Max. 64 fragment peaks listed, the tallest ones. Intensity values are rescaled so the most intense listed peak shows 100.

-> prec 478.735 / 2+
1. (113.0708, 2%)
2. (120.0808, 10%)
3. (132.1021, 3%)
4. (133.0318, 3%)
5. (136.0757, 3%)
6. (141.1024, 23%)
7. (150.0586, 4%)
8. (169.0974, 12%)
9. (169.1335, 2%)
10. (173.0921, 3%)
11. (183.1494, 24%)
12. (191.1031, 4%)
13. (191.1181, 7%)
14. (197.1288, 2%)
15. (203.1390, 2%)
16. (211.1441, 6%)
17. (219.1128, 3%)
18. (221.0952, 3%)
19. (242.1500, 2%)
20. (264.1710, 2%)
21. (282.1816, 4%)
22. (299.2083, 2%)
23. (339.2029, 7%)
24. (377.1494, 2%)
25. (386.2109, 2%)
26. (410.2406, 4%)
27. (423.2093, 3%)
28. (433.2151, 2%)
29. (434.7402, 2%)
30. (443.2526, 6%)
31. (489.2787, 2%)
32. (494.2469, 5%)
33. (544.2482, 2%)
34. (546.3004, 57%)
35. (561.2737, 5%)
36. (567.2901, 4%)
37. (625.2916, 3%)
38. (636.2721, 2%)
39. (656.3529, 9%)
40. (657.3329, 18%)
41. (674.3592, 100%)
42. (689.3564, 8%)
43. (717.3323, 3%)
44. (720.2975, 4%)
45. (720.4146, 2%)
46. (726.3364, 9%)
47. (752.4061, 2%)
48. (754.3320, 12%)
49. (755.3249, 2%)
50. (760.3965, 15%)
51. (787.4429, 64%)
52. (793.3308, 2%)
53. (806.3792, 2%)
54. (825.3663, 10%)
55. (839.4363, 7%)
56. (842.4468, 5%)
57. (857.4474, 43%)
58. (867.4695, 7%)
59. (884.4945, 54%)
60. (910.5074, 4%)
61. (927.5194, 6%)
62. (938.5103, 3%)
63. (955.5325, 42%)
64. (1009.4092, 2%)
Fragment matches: [(132.10, "y1"), (203.14, "y2"), (423.21, "b3"), (494.25, "b4"), (625.29, "b5"), (726.34, "a6"), (754.33, "b6"), (825.37, "b7")]
Putative peptide: REHAMEAL
Match confidence: strong, 90%
Competing matches: -
Share of listed intensity explained: 7%
Protein match: E3 ubiquitin-protein ligase HUWE1 (HUWE1, Q7Z6Z7)
Taxon: Homo sapiens
Measured neutral mass: 955.455 Da

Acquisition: Organism(s): Homo sapiens. Sample conditions: material: primary tumor tissue (large intestine); clinical group: colorectal adenocarcinoma; extract: HLA class I peptides (W6/32 immunoprecipitation). Enzyme field: none; sample not digested. Instrument | Orbitrap Ascend.